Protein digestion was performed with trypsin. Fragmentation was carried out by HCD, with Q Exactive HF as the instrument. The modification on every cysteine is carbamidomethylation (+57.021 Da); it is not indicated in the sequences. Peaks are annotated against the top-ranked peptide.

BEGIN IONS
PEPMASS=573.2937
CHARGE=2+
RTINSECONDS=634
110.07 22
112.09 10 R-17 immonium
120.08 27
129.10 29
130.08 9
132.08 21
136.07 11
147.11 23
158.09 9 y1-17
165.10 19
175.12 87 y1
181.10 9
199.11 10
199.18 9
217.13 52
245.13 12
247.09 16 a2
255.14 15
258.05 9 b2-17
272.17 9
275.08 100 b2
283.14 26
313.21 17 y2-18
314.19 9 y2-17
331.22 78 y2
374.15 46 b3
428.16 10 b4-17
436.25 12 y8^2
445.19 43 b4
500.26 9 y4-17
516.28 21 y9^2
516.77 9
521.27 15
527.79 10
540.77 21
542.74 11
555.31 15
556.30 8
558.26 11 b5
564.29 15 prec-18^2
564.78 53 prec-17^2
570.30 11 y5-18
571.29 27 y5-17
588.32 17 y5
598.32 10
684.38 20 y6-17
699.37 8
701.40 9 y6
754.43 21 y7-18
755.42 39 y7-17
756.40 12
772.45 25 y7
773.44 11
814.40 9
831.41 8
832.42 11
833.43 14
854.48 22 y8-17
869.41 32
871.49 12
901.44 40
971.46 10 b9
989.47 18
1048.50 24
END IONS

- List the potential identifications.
  NCVAIAADRR, 0.99